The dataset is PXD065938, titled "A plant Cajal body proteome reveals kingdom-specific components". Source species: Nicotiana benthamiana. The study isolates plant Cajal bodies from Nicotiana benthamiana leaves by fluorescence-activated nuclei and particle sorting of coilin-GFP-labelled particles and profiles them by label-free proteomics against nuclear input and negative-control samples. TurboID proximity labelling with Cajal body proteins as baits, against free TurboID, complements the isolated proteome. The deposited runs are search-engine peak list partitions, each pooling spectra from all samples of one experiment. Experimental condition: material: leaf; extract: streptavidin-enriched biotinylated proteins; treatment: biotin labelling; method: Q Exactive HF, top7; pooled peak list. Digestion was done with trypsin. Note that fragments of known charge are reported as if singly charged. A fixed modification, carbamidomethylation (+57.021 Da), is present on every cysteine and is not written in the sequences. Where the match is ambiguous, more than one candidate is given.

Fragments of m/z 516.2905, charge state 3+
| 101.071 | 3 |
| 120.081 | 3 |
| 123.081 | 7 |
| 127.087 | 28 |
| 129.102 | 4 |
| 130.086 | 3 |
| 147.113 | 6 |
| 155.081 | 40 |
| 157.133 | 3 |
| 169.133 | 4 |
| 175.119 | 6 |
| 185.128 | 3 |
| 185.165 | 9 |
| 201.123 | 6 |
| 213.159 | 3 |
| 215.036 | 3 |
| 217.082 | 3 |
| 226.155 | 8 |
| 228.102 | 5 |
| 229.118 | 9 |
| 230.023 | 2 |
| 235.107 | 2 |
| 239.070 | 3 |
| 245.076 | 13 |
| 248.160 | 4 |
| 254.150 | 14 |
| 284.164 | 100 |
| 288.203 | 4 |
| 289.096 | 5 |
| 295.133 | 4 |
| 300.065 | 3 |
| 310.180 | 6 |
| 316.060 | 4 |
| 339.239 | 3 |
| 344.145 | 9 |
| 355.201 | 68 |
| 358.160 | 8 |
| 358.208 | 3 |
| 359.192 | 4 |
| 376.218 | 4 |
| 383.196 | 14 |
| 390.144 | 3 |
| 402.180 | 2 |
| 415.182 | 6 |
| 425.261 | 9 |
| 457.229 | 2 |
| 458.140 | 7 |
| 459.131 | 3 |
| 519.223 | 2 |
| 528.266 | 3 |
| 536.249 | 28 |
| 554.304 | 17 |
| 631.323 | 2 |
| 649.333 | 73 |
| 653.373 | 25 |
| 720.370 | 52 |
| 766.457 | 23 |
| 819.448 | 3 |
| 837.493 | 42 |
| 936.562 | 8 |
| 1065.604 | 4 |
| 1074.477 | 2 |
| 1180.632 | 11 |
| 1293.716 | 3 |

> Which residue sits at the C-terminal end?
Arginine [R].

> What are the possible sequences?
GPVIDEVALVEHLR
Conf.: 0.99

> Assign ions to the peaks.
127.087 a2 | 155.081 b2 | 175.119 y1 | 226.155 a3 | 254.150 b3 | 288.203 y2 | 344.145 DEV internal | 358.160 IDE internal | 415.182 DEVA internal | 425.261 y3 | 457.229 VIDE internal | 554.304 y4 | 653.373 y5 | 766.457 y6 | 837.493 y7 | 936.562 y8 | 1065.604 y9 | 1180.632 y10 | 1293.716 y11

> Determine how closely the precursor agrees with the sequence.
That is an error of -1.2 ppm, since the calculated m/z is 516.2911.

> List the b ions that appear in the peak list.
b2 and b3.

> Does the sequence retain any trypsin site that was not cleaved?
Missed sites: 0.

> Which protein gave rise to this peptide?
glycerate dehydrogenase (LOC104231464, A0A1U7X7A4, Nicotiana sylvestris), residues 274 to 287 (not unique: other genes encoding it, 1).